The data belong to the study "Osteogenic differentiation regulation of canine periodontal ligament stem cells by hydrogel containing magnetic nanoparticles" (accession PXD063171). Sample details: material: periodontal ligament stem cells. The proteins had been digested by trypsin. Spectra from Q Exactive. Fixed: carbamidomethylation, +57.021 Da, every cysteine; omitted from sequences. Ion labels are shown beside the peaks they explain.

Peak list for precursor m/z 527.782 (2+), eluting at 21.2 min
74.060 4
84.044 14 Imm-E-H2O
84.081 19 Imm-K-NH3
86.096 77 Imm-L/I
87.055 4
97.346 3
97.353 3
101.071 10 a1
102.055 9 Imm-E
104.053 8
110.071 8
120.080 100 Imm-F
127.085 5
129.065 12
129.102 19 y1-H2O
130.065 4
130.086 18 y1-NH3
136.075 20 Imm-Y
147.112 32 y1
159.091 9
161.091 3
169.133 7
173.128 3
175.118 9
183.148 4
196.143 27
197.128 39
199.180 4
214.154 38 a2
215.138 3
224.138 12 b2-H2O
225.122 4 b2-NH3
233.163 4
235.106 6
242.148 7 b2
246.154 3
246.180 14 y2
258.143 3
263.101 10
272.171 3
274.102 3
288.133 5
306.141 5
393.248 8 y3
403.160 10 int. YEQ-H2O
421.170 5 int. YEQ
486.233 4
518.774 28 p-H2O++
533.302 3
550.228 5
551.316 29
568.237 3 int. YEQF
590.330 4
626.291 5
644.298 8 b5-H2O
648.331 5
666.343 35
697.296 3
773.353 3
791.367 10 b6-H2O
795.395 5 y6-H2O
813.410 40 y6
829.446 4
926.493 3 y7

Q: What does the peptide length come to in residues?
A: Its length is 8 residues.

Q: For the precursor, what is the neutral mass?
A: The value is 1053.549 Da, the product of (m/z − 1.00728) and 2.

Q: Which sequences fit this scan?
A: QLYEQFVK
ID confidence: very high